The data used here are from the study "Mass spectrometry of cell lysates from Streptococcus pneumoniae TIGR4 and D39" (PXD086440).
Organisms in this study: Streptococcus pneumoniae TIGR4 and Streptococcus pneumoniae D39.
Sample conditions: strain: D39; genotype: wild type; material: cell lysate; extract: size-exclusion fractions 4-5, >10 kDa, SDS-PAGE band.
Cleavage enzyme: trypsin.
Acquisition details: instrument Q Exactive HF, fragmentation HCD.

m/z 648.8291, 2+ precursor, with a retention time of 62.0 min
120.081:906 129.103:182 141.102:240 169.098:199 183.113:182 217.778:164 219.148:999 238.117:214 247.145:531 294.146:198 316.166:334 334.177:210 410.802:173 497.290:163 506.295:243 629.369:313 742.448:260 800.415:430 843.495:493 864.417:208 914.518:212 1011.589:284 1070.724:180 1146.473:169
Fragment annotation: 294.146: y2 | 864.417: y8 | 247.145: b2 | 334.177: b3 | 129.103: y1-H2O | 800.415: y8-CH4SO | 316.166: b3-H2O | 219.148: a2 | 120.081: imm. F
Match: VFSVGGDLVEM[+15.9949]K - 0.90
Modified residues: oxidation on M11
Chemical formula: C57H93N13O19S
Intensity explained: 53%
Cleavages seen: 4 of 11
Source protein: Trans-2-decenoyl-[acyl-carrier-protein] isomerase (fabM, Q8DR19)
Taxon: Streptococcus pneumoniae
Residues the ladder does not order: V1-F2, G5-E10, M11-K12